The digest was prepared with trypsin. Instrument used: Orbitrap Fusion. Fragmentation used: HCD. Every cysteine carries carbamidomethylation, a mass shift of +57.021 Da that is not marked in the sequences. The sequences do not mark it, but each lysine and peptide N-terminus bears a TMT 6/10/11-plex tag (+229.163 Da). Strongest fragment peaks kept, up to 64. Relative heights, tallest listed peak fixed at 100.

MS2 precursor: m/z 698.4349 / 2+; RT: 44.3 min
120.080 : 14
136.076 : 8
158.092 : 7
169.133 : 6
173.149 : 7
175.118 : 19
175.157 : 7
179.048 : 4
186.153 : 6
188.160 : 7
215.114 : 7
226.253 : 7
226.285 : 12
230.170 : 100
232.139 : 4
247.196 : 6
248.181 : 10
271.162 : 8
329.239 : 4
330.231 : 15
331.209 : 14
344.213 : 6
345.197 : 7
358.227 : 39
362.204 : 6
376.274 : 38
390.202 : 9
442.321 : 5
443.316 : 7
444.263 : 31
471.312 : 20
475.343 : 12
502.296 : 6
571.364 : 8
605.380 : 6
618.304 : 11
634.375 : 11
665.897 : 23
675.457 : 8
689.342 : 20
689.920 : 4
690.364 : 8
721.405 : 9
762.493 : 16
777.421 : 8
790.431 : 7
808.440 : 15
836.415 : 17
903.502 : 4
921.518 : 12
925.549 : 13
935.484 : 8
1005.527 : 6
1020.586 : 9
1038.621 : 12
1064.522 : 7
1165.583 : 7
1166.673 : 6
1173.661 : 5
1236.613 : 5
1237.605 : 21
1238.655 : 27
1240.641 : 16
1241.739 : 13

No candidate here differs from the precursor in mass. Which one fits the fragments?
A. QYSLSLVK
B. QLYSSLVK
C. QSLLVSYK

It is B, QLYSSLVK. Matches (b and y ions) = 9 for A, 13 for B and 4 for C.

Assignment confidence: near certain, 99%
What each peak is: y1 376.27; y2 475.34; y4 675.46; y5 762.49; y6 925.55; y7 1038.62; b1 358.23; b2 471.31; b3 634.38; b4 721.41; b5 808.44; b6 921.52; b7 1020.59; b5-H2O 790.43; b6-H2O 903.50; a1 330.23; a2 443.32; prec-NH3++ 689.92; immonium Y 136.08; intact tag 230.17